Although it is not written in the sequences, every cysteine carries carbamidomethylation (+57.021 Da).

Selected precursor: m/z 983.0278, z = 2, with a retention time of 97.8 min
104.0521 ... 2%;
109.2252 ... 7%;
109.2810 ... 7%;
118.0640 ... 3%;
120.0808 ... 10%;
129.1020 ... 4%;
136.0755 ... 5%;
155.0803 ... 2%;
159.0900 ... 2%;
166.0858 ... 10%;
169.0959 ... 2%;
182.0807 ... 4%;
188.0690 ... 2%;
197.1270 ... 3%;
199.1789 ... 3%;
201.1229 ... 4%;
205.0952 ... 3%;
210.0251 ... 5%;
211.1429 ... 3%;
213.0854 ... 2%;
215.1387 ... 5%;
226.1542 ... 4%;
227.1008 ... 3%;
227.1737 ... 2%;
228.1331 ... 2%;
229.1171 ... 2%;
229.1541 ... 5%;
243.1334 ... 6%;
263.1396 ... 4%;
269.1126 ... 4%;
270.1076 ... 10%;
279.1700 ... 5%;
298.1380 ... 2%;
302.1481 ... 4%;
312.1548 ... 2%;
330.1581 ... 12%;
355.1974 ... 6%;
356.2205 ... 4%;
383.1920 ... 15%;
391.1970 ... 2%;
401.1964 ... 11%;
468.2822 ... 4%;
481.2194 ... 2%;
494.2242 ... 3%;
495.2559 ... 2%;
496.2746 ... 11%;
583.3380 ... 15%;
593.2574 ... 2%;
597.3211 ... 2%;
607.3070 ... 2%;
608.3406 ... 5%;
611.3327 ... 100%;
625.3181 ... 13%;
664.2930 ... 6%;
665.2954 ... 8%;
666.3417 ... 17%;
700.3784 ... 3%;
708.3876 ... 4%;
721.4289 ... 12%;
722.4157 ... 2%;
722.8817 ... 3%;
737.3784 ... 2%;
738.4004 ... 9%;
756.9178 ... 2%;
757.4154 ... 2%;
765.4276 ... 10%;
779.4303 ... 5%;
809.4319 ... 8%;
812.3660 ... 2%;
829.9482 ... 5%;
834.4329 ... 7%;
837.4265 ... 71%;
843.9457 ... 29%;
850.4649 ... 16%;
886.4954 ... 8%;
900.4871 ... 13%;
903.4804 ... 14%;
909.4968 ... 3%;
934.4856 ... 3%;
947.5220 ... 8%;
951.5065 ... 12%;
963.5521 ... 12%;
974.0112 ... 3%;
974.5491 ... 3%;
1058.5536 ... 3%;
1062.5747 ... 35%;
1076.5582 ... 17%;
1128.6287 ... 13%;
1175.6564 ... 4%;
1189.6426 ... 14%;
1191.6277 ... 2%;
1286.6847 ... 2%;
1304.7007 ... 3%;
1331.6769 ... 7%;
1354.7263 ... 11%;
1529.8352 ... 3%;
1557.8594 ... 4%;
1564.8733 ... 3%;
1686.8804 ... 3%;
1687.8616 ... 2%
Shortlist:
  (ac)-MRAPIPEPKPGDLIEIF [very strong, 99%]
Elemental formula: C91H145N21O25S; Theoretical neutral mass: 1964.0441 Da; Protein: Phospholipase A and acyltransferase 3 (PLAAT3, P53816); Position in protein: 1-17; Measured neutral mass: 1964.041 Da; Residues whose order the peaks leave open: M1-R2, P4-I5, P10-D12
Interpreted peaks: 104.0521 [imm(M)] | 120.0808 [imm(F)] | 155.0803 [int. PG] | 166.0858 [y1] | 169.0959 [int. AP] | 199.1789 [int. LI-CO] | 201.1229 [int. DL-CO] | 211.1429 [int. PI] | 215.1387 [int. IE-CO] | 226.1542 [int. PK] | 227.1008 [int. PE] | 227.1737 [int. LI] | 229.1171 [int. DL] | 243.1334 [int. IE] | 270.1076 [int. PGD] | 279.1700 [y2] | 330.1581 [b2] | 355.1974 [int. EPK] | 356.2205 [int. LIE] | 383.1920 [int. PGDL] | 401.1964 [b3] | 481.2194 [b4-NH3] | 495.2559 [int. PKPGD] | 496.2746 [int. PGDLI] | 583.3380 [a5] | 608.3406 [int. PKPGDL] | 611.3327 [b5] | 625.3181 [int. PGDLIE] | 666.3417 [b12 2+] | 708.3876 [b6] | 722.8817 [b13 2+] | 779.4303 [b14 2+] | 809.4319 [a7] | 837.4265 [b7] | 843.9457 [b15 2+] | 900.4871 [b16 2+] | 903.4804 [y8] | 934.4856 [b8] | 1062.5747 [b9] | 1128.6287 [y10] | 1331.6769 [b12] | 1354.7263 [y12] | 1557.8594 [b14] | 1564.8733 [y14] | 1686.8804 [b15]

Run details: Sample organism: Homo sapiens. Conditions of this sample: material: prefrontal cortex, sarkosyl-insoluble filament extract; clinical group: FTLD-TDP type C; extract: sarkosyl-insoluble, chymotrypsin digest; fraction: 1. Proteins were proteolysed with chymotrypsin. MS2 spectra: HCD, acquired on Q Exactive Plus.